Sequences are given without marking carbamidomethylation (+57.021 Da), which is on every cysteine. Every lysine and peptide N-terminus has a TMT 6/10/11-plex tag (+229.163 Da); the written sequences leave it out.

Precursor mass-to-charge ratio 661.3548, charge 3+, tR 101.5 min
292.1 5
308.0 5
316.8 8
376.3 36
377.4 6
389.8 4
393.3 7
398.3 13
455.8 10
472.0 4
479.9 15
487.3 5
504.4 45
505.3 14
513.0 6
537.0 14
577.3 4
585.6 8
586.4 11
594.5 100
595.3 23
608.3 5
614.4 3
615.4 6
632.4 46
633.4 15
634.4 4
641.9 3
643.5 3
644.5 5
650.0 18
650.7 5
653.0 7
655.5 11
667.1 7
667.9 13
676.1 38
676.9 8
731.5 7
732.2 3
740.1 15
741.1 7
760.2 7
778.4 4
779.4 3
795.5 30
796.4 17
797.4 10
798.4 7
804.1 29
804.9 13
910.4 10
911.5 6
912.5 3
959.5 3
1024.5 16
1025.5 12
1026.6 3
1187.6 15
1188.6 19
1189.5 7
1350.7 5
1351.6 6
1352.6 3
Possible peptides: {"YPSYGLNYYQQK": "secure, 99%"}
Mods: only the fixed ones | Share of listed intensity explained: 71% | Cleavages seen: 8 of 11 | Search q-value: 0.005 | Protein's organism: Bos taurus | Neutral mass: 1981.043 Da
Ions assigned: y3^2 = 316.8; y1 = 376.3; y1+i = 377.4; b1 = 393.3; y4^2 = 398.3; b6^2 = 455.8; y5^2 = 479.9; y2-NH3 = 487.3; y2 = 504.4; y2+i = 505.3; b7^2 = 513.0; y6^2 = 537.0; b3 = 577.3; b8-H2O^2 = 585.6; b8^2 = 594.5; y3-H2O = 614.4; y3-NH3 = 615.4; y3 = 632.4; y3+i = 633.4; precursor-H2O^3 = 655.5; b9^2 = 676.1; b10^2 = 740.1; y4-NH3 = 778.4; y4 = 795.5; y4+i = 796.4; b11^2 = 804.1; b6 = 910.4; b6+i = 911.5; b7 = 1024.5; b7+i = 1025.5; b8 = 1187.6; b9 = 1350.7

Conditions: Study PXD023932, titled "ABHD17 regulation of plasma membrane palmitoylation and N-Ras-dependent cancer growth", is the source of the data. This one is from Homo sapiens. Sample details: strain: OCI-AML3; material: cells. Cleaved with trypsin. Peptides were fragmented with CID. Fragment tolerance: 0.5 m/z.